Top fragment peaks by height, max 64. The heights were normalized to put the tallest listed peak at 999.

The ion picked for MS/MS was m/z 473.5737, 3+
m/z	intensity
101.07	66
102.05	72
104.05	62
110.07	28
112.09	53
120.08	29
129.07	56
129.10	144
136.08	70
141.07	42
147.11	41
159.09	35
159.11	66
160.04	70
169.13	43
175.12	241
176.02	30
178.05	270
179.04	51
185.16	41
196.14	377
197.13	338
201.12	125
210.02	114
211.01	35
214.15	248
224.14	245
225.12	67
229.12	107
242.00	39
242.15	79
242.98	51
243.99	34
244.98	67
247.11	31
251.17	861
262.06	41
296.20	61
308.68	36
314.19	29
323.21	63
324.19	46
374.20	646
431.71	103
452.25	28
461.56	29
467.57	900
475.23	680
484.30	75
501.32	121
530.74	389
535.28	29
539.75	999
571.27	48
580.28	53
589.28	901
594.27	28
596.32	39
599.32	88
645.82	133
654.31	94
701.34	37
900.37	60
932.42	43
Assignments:
101.07,a1
102.05,E immonium
104.05,M immonium
112.09,R-NH3 immonium
175.12,y1
201.12,int(VE-CO)
214.15,a2
224.14,b2-H2O
225.12,b2-NH3
229.12,int(VE)
242.15,b2
251.17,y4^2
308.68,y5^2
314.19,y2-NH3
323.21,b3-H2O
324.19,b3-NH3
374.20,y6^2
431.71,y7^2
452.25,b4-H2O
467.57,precursor-H2O^3
475.23,y8^2
484.30,y4-NH3
501.32,y4
530.74,y9-H2O^2
539.75,y9^2
580.28,y10-H2O^2
589.28,y10^2
599.32,y5-NH3
645.82,y11^2
654.31,b6-H2O
900.37,b8-H2O
932.42,y8-NH3
Match: QLVESDMN(+0.98)GLRR
Conf.: secure
Mods: deamidation on N8
Molecular formula: C57H99N19O21S
Theoretical neutral mass: 1417.6984 Da
Precursor mass error: +0.6 ppm
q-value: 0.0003
Neutral mass: 1417.699 Da
Residues whose order the peaks leave open: G9-R11

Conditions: The study covers Homo sapiens and Mus musculus. The peptides result from digestion with trypsin. Mass spectrometer used: Q Exactive.